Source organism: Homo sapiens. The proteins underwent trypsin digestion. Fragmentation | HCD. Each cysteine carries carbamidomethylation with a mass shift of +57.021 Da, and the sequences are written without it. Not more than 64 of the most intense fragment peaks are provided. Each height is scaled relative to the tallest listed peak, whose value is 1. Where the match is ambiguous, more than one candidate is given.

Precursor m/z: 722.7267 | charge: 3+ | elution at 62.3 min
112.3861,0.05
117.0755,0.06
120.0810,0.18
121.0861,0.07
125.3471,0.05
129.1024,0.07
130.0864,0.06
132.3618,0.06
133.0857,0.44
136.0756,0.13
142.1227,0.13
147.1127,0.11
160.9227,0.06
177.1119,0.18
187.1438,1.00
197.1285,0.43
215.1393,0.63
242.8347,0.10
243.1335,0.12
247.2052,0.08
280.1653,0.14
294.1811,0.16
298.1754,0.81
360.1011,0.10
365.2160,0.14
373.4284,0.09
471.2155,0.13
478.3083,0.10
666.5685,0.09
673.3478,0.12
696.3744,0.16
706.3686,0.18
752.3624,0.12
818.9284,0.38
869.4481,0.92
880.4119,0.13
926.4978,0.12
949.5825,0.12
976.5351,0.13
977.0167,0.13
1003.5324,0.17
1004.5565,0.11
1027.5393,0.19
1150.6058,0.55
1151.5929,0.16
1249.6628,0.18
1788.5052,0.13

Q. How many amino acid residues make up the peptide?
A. Number of residues: 21.

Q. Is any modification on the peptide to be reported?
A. Modifications to report: none.

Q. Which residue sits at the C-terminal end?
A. It is lysine (K).

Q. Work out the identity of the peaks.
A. y1+ (147.11), y2+ (294.18), y3+ (365.22), y4+ (478.31), y6+ (696.37), y9+ (1003.53), y10+ (1150.61), y11+ (1249.66), y16++ (818.93), y17++ (869.45), y19++ (976.54), b2+ (215.14), y1-H2O+ (129.10), y1-NH3+ (130.09), b2-H2O+ (197.13), b3-H2O+ (298.18), a2+ (187.14), immonium F (120.08)

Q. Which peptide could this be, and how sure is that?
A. ITTITGSTAAVFHAVSMIAFK
ID confidence: confident

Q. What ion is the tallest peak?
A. That peak, m/z 187.1438, is a2+: the first 2 residues (IT), charge 1+, minus CO.

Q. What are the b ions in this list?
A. b2.

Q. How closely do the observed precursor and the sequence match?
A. Against the calculated m/z of 722.7258, the error is +1.3 ppm.